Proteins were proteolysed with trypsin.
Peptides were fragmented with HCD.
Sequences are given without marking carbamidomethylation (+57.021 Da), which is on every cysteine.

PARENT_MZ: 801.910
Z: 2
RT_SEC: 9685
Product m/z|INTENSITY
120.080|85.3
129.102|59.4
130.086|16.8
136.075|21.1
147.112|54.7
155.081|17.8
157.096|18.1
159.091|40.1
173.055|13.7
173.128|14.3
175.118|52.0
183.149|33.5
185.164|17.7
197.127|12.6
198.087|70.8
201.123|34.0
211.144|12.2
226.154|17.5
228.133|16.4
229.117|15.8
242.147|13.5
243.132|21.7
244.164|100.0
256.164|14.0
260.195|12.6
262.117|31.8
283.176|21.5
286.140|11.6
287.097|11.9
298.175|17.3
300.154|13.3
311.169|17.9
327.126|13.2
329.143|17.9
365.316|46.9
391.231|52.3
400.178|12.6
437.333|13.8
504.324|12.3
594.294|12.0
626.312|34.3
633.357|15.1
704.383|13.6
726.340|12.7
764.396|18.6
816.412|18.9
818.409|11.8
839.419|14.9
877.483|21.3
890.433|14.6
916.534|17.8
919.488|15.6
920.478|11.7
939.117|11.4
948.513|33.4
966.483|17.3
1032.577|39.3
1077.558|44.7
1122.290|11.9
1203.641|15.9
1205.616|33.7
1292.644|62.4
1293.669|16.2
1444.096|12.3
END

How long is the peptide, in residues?
Residue count: 14.

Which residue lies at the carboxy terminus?
K (lysine).

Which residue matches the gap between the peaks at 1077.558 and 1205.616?
They sit 128.058 apart, and that matches glutamine (Q) (residue mass 128.059).

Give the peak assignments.
- 147.112: y1
- 244.164: y2
- 391.231: y3
- 633.357: y5
- 764.396: y6
- 877.483: y7
- 948.513: y8
- 1077.558: y9
- 1205.616: y10
- 1292.644: y11
- 198.087: b2
- 311.169: b3
- 726.340: b7
- 839.419: b8
- 129.102: y1-H2O
- 130.086: y1-NH3
- 226.154: y2-H2O
- 283.176: a3
- 173.128: internal LS-CO
- 183.149: internal PL-CO
- 201.123: internal LS
- 211.144: internal PL
- 243.132: internal EL
- 298.175: internal PLS
- 329.143: internal QEA
- 626.312: internal PLSQEA
- 120.080: F immonium

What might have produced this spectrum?
* [+43.0058]-GPLSQEALMELFPK, firm

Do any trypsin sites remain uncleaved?
Count: 0.

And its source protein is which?
Small subunit processome component 20 homolog (UTP20, O75691), residues 620 to 633.

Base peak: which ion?
m/z 244.164 is y2: the last 2 residues (PK), charge 1+.

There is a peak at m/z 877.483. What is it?
m/z 877.483 is identified as y7, representing the last 7 residues (LMELFPK), charge 1+.